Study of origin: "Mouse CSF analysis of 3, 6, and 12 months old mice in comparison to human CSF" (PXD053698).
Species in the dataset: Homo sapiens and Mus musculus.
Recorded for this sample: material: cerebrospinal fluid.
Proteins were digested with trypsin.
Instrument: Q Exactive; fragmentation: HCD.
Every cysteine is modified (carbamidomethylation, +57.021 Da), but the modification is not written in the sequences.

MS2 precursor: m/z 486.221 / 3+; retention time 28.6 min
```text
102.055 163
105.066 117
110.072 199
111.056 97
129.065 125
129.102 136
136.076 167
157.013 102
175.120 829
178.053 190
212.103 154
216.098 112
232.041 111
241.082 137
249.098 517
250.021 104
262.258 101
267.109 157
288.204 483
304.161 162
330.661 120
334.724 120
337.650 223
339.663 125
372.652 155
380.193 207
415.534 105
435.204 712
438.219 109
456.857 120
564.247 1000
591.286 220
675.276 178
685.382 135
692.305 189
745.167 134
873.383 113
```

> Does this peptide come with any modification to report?
The answer is no.

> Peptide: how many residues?
A total of 13 residues.

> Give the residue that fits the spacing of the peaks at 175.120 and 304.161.
Between the peaks lies a gap of 129.041, matching glutamate (E), for which the residue mass is 129.043.

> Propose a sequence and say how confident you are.
EHLGPGSSQEMER
Chance of being right: 0.99

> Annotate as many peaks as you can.
102.055 (a1), 110.072 (immonium H), 175.120 (y1), 212.103 (internal GPG), 216.098 (internal SQ), 249.098 (b2-H2O), 267.109 (b2), 304.161 (y2), 330.661 (b7-H2O(2+)), 337.650 (y5-H2O(2+)), 339.663 (b7(2+)), 380.193 (b3), 435.204 (y3), 564.247 (y4), 591.286 (b6), 675.276 (y5-NH3), 692.305 (y5)

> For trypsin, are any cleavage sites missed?
Missed cleavages: none.

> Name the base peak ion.
The peak at m/z 564.247 is assigned to y4, which represents the last 4 residues (EMER), charge 1+.